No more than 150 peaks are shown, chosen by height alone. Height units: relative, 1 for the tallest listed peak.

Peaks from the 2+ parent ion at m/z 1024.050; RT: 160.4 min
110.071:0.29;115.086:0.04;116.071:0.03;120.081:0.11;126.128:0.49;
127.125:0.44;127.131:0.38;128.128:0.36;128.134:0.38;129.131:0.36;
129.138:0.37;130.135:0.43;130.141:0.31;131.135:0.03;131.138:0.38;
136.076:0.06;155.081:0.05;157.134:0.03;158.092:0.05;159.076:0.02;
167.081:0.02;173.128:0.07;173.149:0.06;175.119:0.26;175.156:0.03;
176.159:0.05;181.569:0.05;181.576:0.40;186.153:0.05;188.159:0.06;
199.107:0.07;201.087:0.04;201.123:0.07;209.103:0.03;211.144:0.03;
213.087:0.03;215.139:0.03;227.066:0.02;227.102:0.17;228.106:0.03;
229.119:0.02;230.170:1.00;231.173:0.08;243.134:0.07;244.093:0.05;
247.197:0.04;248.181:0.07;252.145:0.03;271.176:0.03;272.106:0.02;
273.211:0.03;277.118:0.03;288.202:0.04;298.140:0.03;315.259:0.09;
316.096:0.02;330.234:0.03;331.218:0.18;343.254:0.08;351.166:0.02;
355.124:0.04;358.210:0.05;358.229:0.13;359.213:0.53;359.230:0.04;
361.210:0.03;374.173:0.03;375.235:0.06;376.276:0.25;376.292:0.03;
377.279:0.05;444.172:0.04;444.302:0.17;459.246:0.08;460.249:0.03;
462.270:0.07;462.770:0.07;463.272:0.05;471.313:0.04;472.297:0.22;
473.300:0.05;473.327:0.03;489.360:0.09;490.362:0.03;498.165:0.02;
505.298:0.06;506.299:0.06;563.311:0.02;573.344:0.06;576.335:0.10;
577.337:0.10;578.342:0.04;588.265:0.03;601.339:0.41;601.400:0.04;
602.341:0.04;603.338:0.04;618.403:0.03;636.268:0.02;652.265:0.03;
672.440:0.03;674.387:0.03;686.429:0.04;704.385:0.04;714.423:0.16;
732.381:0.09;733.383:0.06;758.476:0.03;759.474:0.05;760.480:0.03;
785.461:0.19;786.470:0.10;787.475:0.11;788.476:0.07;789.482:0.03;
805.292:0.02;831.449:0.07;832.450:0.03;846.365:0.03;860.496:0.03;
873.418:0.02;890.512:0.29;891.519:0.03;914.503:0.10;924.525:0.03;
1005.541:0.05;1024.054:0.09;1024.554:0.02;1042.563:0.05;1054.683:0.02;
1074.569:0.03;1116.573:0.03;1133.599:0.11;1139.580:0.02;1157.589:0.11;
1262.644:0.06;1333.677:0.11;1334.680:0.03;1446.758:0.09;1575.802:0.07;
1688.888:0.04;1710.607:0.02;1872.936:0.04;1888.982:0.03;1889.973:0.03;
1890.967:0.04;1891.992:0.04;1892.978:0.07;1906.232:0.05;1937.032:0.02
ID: [TMT6plex]-EIEIAEQDMSALISLR, 0.99
Monoisotopic mass: 2046.0870 Da
Explained intensity: 66%
Bond coverage: 14 of 15
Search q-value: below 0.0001
Protein match: S-adenosylhomocysteine hydrolase-like protein 1 (Ahcyl1, Q80SW1)
Position in protein: 119-134
Taxon: Mus musculus
Observed mass: 2046.085 Da
Residues whose order the peaks leave open: none
Assignments: 230.170 (tag ion) | 359.213 (b1) | 126.128 (reporter) | 127.125 (reporter) | 130.135 (reporter) | 601.339 (b3) | 127.131 (reporter) | 131.138 (reporter) | 128.134 (reporter) | 129.138 (reporter) | 128.128 (reporter) | 129.131 (reporter) | 130.141 (reporter) | 890.512 (y8) | 175.119 (y1) | 472.297 (b2) | 785.461 (b5) | 331.218 (a1) | 444.302 (a2) | 714.423 (b4) | 1157.589 (b8) | 1333.677 (y12) | 1133.599 (y10) | 914.503 (b6) | 786.470 (b5 13C) | 1024.054 (parent²⁺) | 1446.758 (y13) | 231.173 (tag ion 13C) | 201.123 (IS internal) | 1575.802 (y14) | 243.134 (IE internal) | 173.128 (IS-CO internal) | 573.344 (a3) | 375.235 (y3) | 1262.644 (y11) | 473.300 (b2 13C) | 759.474 (y7) | 244.093 (QD internal) | 158.092 (y1-NH3) | 1042.563 (b7) | 1005.541 (y9) | 358.210 (y3-NH3) | 444.172 (AEQD internal) | 601.400 (y5) | 288.202 (y2) | 1688.888 (y15) | 201.087 (AE internal) | 602.341 (b3 13C) | 686.429 (a4) | 271.176 (y2-NH3) | 1334.680 (y12 13C) | 215.139 (IE-CO internal) | 672.440 (y6) | 1116.573 (y10-NH3) | 131.135 (reporter) | 891.519 (y8 13C) | 760.480 (y7 13C) | 159.076 (SA internal) | 1139.580 (b8-H2O) | 1024.554 (parent²⁺ 13C)

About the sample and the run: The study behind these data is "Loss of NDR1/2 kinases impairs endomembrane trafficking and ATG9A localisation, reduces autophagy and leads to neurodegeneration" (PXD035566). Species: Mus musculus. Enzyme used for proteolysis: trypsin. Mass spectrometer: Orbitrap Eclipse. Fragmentation method: HCD.